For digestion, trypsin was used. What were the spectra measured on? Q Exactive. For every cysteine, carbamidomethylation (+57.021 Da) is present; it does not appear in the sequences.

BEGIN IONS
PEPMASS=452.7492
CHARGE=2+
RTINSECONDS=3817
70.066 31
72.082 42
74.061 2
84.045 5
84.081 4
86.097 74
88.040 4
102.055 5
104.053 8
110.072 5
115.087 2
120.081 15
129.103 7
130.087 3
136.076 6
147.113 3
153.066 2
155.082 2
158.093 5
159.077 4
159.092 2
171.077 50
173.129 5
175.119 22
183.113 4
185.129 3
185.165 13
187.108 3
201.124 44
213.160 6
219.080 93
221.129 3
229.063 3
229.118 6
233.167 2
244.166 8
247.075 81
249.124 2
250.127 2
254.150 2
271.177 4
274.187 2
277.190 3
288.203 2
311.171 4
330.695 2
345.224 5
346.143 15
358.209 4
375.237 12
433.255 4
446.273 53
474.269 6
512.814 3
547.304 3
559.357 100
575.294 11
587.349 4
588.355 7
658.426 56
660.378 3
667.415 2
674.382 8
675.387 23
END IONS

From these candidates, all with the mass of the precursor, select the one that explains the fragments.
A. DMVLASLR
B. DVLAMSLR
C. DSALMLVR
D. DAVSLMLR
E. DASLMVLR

Best fit: A

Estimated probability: 0.99
Explained peaks: imm(V) at 72.082, imm(L/I) at 86.097, a1 at 88.040, imm(M) at 104.053, y1-17 at 158.093, int AS at 159.077, int SL-28 at 173.129, y1 at 175.119, int SL-18 at 183.113, int LA at 185.129, int VL-28 at 185.165, int SL at 201.124, int VL at 213.160, a2 at 219.080, b2-18 at 229.063, b2 at 247.075, y2-17 at 271.177, y2 at 288.203, b3 at 346.143, y3-17 at 358.209, y3 at 375.237, y4 at 446.273, y5 at 559.357, y6 at 658.426